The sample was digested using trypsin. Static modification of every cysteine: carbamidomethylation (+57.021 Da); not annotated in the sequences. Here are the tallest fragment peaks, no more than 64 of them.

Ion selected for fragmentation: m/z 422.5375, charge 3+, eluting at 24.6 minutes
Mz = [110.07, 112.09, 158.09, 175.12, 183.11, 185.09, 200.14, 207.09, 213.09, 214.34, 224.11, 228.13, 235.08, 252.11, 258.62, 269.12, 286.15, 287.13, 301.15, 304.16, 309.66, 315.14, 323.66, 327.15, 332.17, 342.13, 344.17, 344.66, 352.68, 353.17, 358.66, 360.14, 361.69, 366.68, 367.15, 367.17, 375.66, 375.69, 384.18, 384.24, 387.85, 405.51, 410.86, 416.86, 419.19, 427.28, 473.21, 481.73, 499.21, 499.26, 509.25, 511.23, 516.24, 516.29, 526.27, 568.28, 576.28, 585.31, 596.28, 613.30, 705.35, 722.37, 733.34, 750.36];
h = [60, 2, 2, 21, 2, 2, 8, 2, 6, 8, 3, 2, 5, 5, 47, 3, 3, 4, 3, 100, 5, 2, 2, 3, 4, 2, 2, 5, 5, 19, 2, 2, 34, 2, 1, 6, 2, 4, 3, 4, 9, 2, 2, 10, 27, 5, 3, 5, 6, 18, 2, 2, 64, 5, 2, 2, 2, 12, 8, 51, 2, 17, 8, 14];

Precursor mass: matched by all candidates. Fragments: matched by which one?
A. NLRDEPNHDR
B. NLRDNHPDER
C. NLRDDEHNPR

Option B. Compare the matched b and y ions: 6 for A, 15 for B and 6 for C.

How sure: 99%
Marked peaks:
* 110.07 = imm H
* 112.09 = imm R-NH3
* 158.09 = y1-NH3
* 175.12 = y1
* 185.09 = PD-CO internal
* 200.14 = a2
* 213.09 = PD internal
* 224.11 = NH-CO internal
* 228.13 = b2
* 252.11 = NH internal
* 258.62 = y4++
* 286.15 = y2-H2O
* 287.13 = y2-NH3
* 304.16 = y2
* 327.15 = y5++
* 342.13 = PDE internal
* 366.68 = b6-H2O++
* 367.17 = b6-NH3++
* 375.66 = y6-NH3++
* 375.69 = b6++
* 384.18 = y6++
* 384.24 = b3
* 416.86 = p-NH3+++
* 419.19 = y3
* 473.21 = b8-NH3++
* 481.73 = b8++
* 499.21 = y4-NH3
* 499.26 = b4
* 511.23 = y8-NH3++
* 516.24 = y4
* 576.28 = y9++
* 585.31 = a5
* 596.28 = b5-NH3
* 613.30 = b5
* 722.37 = a6
* 733.34 = b6-NH3
* 750.36 = b6